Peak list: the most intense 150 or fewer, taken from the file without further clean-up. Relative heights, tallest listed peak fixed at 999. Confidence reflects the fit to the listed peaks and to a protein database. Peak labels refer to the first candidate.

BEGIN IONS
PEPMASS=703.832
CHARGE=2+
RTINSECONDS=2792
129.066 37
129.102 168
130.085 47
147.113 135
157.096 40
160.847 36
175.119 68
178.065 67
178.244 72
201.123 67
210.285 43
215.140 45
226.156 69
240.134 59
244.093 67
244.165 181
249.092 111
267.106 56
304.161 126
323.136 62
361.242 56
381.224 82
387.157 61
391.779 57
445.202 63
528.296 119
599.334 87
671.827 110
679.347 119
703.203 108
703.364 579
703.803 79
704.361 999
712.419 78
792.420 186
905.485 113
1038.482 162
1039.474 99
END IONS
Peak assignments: 244.165 y2 | 129.102 y1-H2O | 147.113 y1 | 528.296 y4 | 249.092 b2 | 599.334 y5 | 381.224 y3 | 712.419 y6 | 226.156 y2-H2O | 130.085 y1-NH3
ID: M[+15.9949]TGC[+57.0215]GTAIAFHPK, very strong, 99%
Modified residues: oxidation on M1 and carbamidomethylation on C4
Bonds covered: 7 of 12
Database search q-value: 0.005

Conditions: Sample conditions: organism: Cuerna striata; material: spermatostyles (pooled from several males); extract: SDS-PAGE gel slice, in-gel tryptic digest; fraction: gel slice 3. Proteins were digested with trypsin. Spectrometer: Orbitrap Fusion Lumos.